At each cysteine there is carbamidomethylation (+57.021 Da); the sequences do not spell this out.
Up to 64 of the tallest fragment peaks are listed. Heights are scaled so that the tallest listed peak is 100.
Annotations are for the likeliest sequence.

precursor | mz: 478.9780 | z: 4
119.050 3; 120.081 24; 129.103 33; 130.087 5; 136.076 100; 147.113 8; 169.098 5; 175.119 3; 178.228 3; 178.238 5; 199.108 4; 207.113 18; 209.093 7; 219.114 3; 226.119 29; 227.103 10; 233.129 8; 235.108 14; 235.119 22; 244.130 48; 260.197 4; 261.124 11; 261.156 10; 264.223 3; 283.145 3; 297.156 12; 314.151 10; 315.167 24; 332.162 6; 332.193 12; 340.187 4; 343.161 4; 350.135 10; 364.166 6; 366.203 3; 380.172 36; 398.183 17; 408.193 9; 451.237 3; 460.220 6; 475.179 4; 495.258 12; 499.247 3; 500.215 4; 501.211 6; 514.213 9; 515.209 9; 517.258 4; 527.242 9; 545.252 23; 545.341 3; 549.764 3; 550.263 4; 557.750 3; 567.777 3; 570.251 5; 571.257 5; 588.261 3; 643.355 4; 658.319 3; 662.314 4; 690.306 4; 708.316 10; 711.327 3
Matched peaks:
147.11	y1
261.16	y2
332.19	y3
495.26	y4
658.32	y5
567.78	y9^2
235.12	b2
398.18	b3
545.25	b4
708.32	b5
515.21	b8^2
129.10	y1-18
130.09	y1-17
244.13	y2-17
315.17	y3-17
380.17	b3-18
527.24	b4-18
690.31	b5-18
517.26	a4
169.10	int(AP)
207.11	int(YA-28)
233.13	int(PY-28)
235.11	int(YA)
261.12	int(PY)
332.16	int(YAP)
408.19	int(PYF)
571.26	int(PYFY)
120.08	F immonium
136.08	Y immonium
Call: HPYFYAPELLYYANK and an aluminium ion in place of three protons (+23.958 Da), position not fixed by the fragments
Assignment confidence: fairly high
Source protein: Albumin (ALB, P02769)
Taxon: Bos taurus
Observed mass: 1911.883 Da

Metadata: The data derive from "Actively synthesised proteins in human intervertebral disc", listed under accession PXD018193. The sample derives from Homo sapiens. Conditions of this sample: material: nucleus pulposus; clinical group: adolescent idiopathic scoliosis (young, non-degenerated); treatment: ex vivo explant culture with heavy arginine and lysine in hypoxia (1% oxygen); time: 7 days; medium: arginine- and lysine-free alpha-MEM with 10% dialysed FBS, Arg6 and Lys4. Protease used: trypsin. The instrument in this experiment was Orbitrap Fusion Lumos; ions were fragmented by HCD.